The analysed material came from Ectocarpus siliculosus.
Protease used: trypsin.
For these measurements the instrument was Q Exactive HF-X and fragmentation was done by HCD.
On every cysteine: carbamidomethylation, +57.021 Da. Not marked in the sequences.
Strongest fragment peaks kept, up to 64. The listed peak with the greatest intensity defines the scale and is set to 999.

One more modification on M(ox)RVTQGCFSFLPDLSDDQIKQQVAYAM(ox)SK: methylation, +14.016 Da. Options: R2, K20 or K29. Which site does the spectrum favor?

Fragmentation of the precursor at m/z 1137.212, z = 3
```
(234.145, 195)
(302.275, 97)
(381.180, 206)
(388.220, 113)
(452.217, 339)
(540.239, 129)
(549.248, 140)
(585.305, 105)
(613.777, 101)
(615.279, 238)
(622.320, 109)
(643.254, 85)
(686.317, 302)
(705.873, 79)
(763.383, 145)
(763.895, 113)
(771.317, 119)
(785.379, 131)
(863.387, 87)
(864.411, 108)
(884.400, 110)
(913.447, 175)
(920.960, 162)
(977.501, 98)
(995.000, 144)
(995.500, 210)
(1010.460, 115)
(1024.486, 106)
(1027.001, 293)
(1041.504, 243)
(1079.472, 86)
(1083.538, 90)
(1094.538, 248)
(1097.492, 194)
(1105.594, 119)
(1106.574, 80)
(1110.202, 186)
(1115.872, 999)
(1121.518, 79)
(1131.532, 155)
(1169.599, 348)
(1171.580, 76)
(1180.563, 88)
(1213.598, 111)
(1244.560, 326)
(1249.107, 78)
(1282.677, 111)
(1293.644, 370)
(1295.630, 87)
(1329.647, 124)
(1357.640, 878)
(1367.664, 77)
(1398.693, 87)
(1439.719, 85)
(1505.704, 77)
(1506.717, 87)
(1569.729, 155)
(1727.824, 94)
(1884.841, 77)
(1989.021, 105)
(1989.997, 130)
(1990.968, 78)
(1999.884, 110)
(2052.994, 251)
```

Site = R2; peptide = M(ox)R(me)VTQGCFSFLPDLSDDQIKQQVAYAM(ox)SK. Modification at R2 explains y10 at 1169.599, b10 at 1244.560 and b11 at 1357.640; modification at K20 does not. Ion(s) y4 at 452.217, y10 at 1169.599 and b11 at 1357.640: match for R2, no match for K29.

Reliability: 0.99
Fragment matches: 234.145 y2, 381.180 y3, 452.217 y4, 615.279 y5, 686.317 y6, 785.379 y7, 913.447 y8, 1041.504 y9, 1169.599 y10, 585.305 y10++, 1282.677 y11, 705.873 y12++, 763.383 y13++, 1727.824 y15, 864.411 y15++, 920.960 y16++, 2052.994 y18, 1027.001 y18++, 1083.538 y19++, 863.387 b7, 1010.460 b8, 1097.492 b9, 549.248 b9++, 1244.560 b10, 1357.640 b11, 1569.729 b13, 1884.841 b16, 1999.884 b17, 1249.107 b21++, 388.220 y4-CH4SO, 622.320 y6-CH4SO, 977.501 y9-CH4SO, 1024.486 y9-NH3, 1105.594 y10-CH4SO, 995.000 y18-CH4SO++, 1079.472 b9-H2O, 540.239 b9-H2O++, 1180.563 b10-CH4SO, 613.777 b10-H2O++, 1293.644 b11-CH4SO, 1506.717 b26-NH3++, 1329.647 a11, 1131.532 parent-NH3+++, 643.254 internal PDLSDD, 995.500 y18-CH4SO++ isotope